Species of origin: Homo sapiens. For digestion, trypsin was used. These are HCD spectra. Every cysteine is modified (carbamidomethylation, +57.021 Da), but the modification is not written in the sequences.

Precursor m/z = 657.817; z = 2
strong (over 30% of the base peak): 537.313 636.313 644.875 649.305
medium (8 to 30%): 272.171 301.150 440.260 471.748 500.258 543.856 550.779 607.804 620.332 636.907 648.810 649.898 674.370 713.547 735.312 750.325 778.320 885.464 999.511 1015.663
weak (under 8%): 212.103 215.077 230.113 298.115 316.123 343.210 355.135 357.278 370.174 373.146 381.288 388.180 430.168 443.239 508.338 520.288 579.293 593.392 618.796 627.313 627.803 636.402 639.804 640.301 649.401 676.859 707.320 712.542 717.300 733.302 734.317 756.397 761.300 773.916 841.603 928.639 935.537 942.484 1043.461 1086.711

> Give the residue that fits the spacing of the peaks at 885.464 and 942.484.
Peak-to-peak difference 57.020; matches glycine (G), residue mass 57.021.

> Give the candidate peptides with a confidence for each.
[Carbamyl]-GGGTGGPNHPPAPR (99%)

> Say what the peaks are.
212.103: int PN
215.077: b3
272.171: y2
298.115: b4-18
316.123: b4
343.210: y3
355.135: b5-18
373.146: b5
430.168: b6
440.260: y4
443.239: y8^2
471.748: y9^2
500.258: y10^2
520.288: y5-17
537.313: y5
550.779: y11^2
579.293: y12^2
607.804: y13^2
648.810: p-18^2
649.305: p-17^2
674.370: y6
750.325: a9
761.300: b9-17
778.320: b9
885.464: y8
942.484: y9
999.511: y10
1043.461: b12

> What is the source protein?
Protein PRRC2A (PRRC2A, P48634), residues 1067 to 1080.